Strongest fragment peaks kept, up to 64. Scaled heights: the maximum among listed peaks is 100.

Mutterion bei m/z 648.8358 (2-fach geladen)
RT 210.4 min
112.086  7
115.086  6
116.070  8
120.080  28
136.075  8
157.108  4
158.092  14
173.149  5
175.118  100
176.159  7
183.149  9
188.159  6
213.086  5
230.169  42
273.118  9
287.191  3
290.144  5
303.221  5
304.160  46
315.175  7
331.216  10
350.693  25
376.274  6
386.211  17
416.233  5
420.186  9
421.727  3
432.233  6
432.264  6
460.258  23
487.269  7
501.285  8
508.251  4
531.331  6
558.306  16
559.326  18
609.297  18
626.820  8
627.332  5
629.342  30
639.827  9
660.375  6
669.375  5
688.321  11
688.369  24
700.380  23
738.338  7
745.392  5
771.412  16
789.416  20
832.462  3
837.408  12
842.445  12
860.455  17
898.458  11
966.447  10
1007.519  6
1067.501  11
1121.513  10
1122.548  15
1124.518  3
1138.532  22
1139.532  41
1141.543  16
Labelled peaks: 175.118 -> y1 +R, 290.144 -> y2 +D, 508.251 -> y4 +AF, 609.297 -> y5 +T, 738.338 -> y6 +E, 837.408 -> y7 +V, 966.447 -> y8 +E, 331.216 -> b1 +[TMT6plex]-T, 460.258 -> b2 +E, 559.326 -> b3 +V, 688.369 -> b4 +E, 789.416 -> b5 +T, 860.455 -> b6 +A, 1007.519 -> b7 +F, 1122.548 -> b8 +D, 157.108 -> y1-H2O, 158.092 -> y1-NH3, 273.118 -> y2-NH3, 420.186 -> y3-NH3, 771.412 -> b5-H2O, 842.445 -> b6-H2O, 303.221 -> a1, 432.264 -> a2, 531.331 -> a3, 660.375 -> a4, 832.462 -> a6, 639.827 -> p-H2O²⁺, 112.086 -> immonium R-NH3, 120.080 -> immonium F, 230.169 -> cleaved tag
Sequence: [TMT6plex]-TEVETAFDR
Match confidence: very high
Mass error: +0.8 ppm
Neutral mass: 1295.657 Da
Residues the ladder does not order: none

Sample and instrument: In terms of species, the sample is from Chlamydomonas reinhardtii. Experimental condition: method: TMT 6-plex, Q Exactive Plus. The sample was digested using trypsin. Tandem mass spectra were obtained by HCD.